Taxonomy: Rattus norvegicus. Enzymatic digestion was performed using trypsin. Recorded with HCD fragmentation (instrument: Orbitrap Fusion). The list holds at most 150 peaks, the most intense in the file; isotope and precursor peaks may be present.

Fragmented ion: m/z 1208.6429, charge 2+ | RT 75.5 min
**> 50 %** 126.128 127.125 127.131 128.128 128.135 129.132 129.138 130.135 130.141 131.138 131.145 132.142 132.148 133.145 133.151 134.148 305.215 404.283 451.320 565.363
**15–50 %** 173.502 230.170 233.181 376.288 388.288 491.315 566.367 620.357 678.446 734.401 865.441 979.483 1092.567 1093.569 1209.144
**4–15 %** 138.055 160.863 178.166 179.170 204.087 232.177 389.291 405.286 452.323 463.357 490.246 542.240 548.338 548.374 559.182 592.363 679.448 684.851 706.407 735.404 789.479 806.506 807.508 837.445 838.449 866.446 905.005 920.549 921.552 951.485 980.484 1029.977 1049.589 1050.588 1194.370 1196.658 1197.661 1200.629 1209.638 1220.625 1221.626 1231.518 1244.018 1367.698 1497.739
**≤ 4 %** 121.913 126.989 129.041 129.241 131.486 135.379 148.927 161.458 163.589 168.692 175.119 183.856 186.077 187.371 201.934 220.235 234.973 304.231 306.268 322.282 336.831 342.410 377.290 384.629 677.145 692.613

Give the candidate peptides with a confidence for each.
(+304.21)-VSENMNLQFENQLNK(+304.21), 99%

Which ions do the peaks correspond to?
tag reporter at 126.13; tag reporter at 127.13; tag reporter at 127.13; tag reporter at 128.13; tag reporter at 128.14; tag reporter at 129.13; tag reporter at 129.14; tag reporter at 130.14; tag reporter at 130.14; tag reporter at 131.14; tag reporter at 131.15; tag reporter at 132.14; tag reporter at 132.15; tag reporter at 133.15; tag reporter at 133.15; tag reporter at 134.15; tag ion at 305.22; a(1)+ at 376.29; a(1)+ M+1 at 377.29; b(1)+ at 404.28; b(1)+ M+1 at 405.29; y(1)+ at 451.32; y(1)+ M+1 at 452.32; b(2)+ at 491.32; y(2)-NH3+ at 548.34; y(2)+ at 565.36; y(2)+ M+1 at 566.37; a(3)+ at 592.36; b(3)+ at 620.36; y(3)+ at 678.45; y(3)+ M+1 at 679.45; a(4)+ at 706.41; b(4)+ at 734.40; b(4)+ M+1 at 735.40; y(4)-NH3+ at 789.48; y(4)+ at 806.51; y(4)+ M+1 at 807.51; a(5)+ at 837.45; a(5)+ M+1 at 838.45; b(5)+ at 865.44; b(5)+ M+1 at 866.45; y(5)+ at 920.55; y(5)+ M+1 at 921.55; a(6)+ at 951.49; b(6)+ at 979.48; b(6)+ M+1 at 980.48; y(6)+ at 1049.59; y(6)+ M+1 at 1050.59; b(7)+ at 1092.57; b(7)+ M+1 at 1093.57; y(7)+ at 1196.66; y(7)+ M+1 at 1197.66; b(8)+ at 1220.63; b(9)+ at 1367.70

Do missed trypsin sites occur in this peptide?
Missed sites: 0.

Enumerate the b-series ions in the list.
b1, b2, b3, b4, b5, b6, b7, b8 and b9.